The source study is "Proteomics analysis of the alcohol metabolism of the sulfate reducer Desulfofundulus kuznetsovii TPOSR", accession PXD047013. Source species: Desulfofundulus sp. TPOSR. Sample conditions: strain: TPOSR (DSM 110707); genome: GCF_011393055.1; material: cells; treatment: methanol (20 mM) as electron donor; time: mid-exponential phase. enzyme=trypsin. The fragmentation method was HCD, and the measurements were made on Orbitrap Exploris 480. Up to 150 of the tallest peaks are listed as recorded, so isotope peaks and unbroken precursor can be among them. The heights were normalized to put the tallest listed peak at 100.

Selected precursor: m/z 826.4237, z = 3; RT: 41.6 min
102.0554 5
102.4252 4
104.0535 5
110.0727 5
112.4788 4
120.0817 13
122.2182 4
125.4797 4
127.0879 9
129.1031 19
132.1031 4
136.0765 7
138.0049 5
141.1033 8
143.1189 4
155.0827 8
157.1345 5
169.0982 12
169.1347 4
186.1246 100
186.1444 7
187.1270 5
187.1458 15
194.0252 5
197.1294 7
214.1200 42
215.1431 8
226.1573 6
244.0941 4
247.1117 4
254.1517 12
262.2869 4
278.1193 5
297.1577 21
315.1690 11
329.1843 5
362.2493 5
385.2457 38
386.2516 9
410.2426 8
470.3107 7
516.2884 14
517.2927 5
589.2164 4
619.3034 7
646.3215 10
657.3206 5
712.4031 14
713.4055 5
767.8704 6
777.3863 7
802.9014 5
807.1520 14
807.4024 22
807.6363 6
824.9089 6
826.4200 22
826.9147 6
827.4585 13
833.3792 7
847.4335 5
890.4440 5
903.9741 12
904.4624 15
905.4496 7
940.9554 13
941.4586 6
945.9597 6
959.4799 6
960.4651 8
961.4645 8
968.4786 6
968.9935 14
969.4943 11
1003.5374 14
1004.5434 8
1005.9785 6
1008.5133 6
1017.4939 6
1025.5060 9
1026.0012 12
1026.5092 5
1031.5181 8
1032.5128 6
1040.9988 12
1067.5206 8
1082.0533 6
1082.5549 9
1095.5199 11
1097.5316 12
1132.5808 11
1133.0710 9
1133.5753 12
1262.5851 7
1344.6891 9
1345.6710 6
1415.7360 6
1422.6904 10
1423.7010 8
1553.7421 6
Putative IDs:
1. NVTINEPFFAGHFPGHPVMPGVL 99%
Theoretical neutral mass: 2476.2362 Da; Precursor mass error: +5.3 ppm; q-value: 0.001; Precursor neutral mass: 2476.249 Da; Specificity: one end was not made by the enzyme; Stretches of unproven order: N1-V2, P7-F9, G11-F13, P14-H16, P17-V18, G21-V22
Annotated peaks:
- y1, 132.1031
- y4, 385.2457
- y5, 516.2884
- y7, 712.4031
- y10, 1003.5374
- y13, 1344.6891
- y14, 1415.7360
- y17 2+, 903.9741
- y18 2+, 968.4786
- y19 2+, 1025.5060
- y20 2+, 1082.0533
- y21 2+, 1132.5808
- b2, 214.1200
- b3, 315.1690
- b20 2+, 1095.5199
- y18-H2O 2+, 959.4799
- b3-H2O, 297.1577
- b4-H2O, 410.2426
- b14-H2O, 1553.7421
- b14-H2O 2+, 777.3863
- a2, 186.1246
- p 3+, 826.4200
- int. PG-CO, 127.0879
- int. PG, 155.0827
- int. PV-CO, 169.1347
- int. PV, 197.1294
- int. NE, 244.0941
- int. PGV, 254.1517
- int. TIN, 329.1843
- int. PGHPVM, 619.3034
- int. PFFAGH, 657.3206
- E immonium, 102.0554
- M immonium, 104.0535
- H immonium, 110.0727
- F immonium, 120.0817
- a2 isotope, 187.1270
- y4 isotope, 386.2516
- y5 isotope, 517.2927
- y7 isotope, 713.4055
- y10 isotope, 1004.5434
- y19 2+ isotope, 1026.0012
- y19 2+ 2nd isotope, 1026.5092
- y20 2+ isotope, 1082.5549